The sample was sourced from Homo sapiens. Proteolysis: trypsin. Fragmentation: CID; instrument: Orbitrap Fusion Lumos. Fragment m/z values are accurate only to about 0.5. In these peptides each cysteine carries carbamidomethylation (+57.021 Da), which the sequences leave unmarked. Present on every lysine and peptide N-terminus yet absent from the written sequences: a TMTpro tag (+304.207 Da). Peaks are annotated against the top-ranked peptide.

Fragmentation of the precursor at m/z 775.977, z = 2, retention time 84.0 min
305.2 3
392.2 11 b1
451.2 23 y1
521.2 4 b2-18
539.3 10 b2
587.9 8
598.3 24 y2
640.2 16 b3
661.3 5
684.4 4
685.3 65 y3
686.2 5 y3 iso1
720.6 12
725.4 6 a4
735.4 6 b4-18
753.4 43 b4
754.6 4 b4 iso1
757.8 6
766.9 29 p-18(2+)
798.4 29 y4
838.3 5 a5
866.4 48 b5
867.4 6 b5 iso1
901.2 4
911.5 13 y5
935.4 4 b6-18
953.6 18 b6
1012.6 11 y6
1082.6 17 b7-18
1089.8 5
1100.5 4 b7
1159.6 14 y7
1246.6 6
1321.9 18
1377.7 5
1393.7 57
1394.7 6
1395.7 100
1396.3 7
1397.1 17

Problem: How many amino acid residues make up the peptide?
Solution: Its length is 8 residues.

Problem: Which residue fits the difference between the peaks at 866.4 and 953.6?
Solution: That is a gap of 87.2, so it matches serine (S) (residue mass 87.0).

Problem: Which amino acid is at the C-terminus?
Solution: Residue: lysine (K).

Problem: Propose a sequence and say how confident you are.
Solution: SFTLISFK
Conf.: 99%
Lower-ranked matches: none

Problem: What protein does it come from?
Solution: Carnitine O-palmitoyltransferase 1, muscle isoform (CPT1B, Q92523), residues 456 to 463.